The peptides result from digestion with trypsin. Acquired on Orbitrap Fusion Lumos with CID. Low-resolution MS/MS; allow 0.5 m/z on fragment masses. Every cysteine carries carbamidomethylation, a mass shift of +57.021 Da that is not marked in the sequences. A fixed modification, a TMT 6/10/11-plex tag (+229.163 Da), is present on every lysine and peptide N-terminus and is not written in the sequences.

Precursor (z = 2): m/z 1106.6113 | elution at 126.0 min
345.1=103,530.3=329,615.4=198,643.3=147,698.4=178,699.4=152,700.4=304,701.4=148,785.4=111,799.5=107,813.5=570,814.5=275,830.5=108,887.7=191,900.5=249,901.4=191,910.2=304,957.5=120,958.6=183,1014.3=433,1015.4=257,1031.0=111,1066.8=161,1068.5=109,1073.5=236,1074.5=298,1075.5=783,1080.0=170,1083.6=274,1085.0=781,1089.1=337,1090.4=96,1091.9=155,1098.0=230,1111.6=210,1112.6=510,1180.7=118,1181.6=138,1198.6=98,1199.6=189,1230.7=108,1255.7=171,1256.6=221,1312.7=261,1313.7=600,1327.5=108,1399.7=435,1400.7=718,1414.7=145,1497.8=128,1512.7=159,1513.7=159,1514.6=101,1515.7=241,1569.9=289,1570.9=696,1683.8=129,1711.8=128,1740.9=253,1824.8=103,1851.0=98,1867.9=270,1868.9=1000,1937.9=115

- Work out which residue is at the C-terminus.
  Arginine (R)

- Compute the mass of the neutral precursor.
  M = (m/z − 1.00728) × 2 = 2211.208 Da.

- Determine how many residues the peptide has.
  22 residues in total.

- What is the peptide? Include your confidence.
  * DGAGLGLSGGSPGASTPVLLTR (0.99)

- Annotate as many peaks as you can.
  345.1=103 b1,530.3=329 b4,615.4=198 a5,643.3=147 b5,698.4=178 y6,699.4=152 ?,700.4=304 b6,701.4=148 b6 isotope,785.4=111 a7 or y17++,799.5=107 y7,813.5=570 b7,814.5=275 b7 isotope,830.5=108 ?,887.7=191 ?,900.5=249 b8,901.4=191 ?,910.2=304 ?,957.5=120 b9 or y9,958.6=183 ?,1014.3=433 b10 or y10,1015.4=257 ?,1031.0=111 ?,1066.8=161 ?,1068.5=109 ?,1073.5=236 ?,1074.5=298 ?,1075.5=783 ?,1080.0=170 ?,1083.6=274 b11-H2O,1085.0=781 ?,1089.1=337 ?,1090.4=96 ?,1091.9=155 ?,1098.0=230 ?,1111.6=210 y11,1112.6=510 ?,1180.7=118 y12-H2O or b12-H2O,1181.6=138 y12-NH3 or b12-NH3,1198.6=98 y12 or b12,1199.6=189 ?,1230.7=108 ?,1255.7=171 y13 or b13,1256.6=221 ?,1312.7=261 y14,1313.7=600 ?,1327.5=108 ?,1399.7=435 y15,1400.7=718 ?,1414.7=145 ?,1497.8=128 ?,1512.7=159 y16,1513.7=159 y16 isotope,1514.6=101 ?,1515.7=241 ?,1569.9=289 y17,1570.9=696 ?,1683.8=129 ?,1711.8=128 ?,1740.9=253 ?,1824.8=103 ?,1851.0=98 y21-NH3,1867.9=270 y21,1868.9=1000 ?,1937.9=115 ?

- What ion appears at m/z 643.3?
  m/z 643.3 = b5; the first 5 residues (DGAGL), charge 1+.

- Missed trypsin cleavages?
  None.